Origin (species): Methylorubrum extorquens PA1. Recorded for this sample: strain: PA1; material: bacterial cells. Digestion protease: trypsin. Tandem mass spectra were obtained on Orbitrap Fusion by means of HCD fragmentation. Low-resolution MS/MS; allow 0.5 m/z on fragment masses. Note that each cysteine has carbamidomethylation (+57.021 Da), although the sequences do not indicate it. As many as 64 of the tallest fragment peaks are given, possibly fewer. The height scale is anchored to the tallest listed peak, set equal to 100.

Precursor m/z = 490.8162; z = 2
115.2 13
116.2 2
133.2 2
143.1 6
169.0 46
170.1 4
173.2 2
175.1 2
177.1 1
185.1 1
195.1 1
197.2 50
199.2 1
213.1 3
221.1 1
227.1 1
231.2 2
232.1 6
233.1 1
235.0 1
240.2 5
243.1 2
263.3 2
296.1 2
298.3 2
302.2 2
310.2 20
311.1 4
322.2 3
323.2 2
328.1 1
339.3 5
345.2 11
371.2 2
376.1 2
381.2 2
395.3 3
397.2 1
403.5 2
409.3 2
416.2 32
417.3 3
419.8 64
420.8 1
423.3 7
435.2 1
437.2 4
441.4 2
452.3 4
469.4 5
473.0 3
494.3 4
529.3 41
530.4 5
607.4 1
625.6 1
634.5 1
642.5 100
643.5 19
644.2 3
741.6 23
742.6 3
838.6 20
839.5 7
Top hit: (carb)-VPVLLALGR
Match probability: 0.90
Other candidates: none
Monoisotopic mass: 979.6179 Da; Precursor error: -0.0 ppm; Intensity explained: 64%; Taxon: Methylorubrum extorquens
Peaks accounted for:
- 115.2: a1
- 143.1: b1
- 175.1: y1
- 232.1: y2
- 240.2: b2
- 339.3: b3
- 345.2: y3
- 416.2: y4
- 417.3: y4 M+1
- 419.8: y8^2+
- 452.3: b4
- 529.3: y5
- 530.4: y5 M+1
- 642.5: y6
- 643.5: y6 M+1
- 741.6: y7
- 742.6: y7 M+1
- 838.6: y8
- 839.5: y8 M+1